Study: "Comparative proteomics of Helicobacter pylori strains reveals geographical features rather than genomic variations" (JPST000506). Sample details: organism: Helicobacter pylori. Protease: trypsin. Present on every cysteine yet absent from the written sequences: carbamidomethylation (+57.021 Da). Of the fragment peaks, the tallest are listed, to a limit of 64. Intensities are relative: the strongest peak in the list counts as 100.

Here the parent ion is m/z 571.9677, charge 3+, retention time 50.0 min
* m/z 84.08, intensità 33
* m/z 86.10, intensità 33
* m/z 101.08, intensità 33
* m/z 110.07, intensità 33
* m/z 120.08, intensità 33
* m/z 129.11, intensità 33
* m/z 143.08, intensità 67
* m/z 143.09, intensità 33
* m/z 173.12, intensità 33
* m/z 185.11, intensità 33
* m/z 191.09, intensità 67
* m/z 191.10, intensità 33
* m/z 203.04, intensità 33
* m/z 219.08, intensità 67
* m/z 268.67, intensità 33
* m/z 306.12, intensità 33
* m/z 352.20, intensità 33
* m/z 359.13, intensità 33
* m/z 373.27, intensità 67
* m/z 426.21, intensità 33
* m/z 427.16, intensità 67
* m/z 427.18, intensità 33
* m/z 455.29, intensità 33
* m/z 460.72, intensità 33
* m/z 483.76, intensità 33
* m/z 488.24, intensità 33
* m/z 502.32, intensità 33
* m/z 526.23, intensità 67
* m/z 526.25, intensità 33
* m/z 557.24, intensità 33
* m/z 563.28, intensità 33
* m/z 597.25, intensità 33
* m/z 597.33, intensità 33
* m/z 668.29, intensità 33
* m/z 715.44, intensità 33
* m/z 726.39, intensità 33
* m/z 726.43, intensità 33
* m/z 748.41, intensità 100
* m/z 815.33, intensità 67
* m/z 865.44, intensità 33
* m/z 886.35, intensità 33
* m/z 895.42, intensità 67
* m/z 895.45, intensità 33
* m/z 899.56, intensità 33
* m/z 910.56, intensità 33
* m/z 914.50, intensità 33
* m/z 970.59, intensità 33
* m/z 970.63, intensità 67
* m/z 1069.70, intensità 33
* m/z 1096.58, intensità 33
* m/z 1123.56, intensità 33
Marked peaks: 84.08 immonium K-NH3; 86.10 immonium L/I; 110.07 immonium H; 191.09 a2; 219.08 b2; 306.12 b3; 373.27 y3; 427.16 internal-SSDH; 502.32 y4; 557.24 b11 2+; 715.44 y6; 748.41 y14 2+; 815.33 b8; 899.56 y8; 970.59 y9
Sequence: SMSSDHVAALNVELLK (99%)
Chemical formula: C73H124N20O25S; Calculated monoisotopic mass: 1712.8767 Da; Error: +2.7 ppm; Intensity explained: 35%; Bond coverage: 8 of 15; Order taken from the database: S1-M2, S4-V7, A9-L10, L14-K16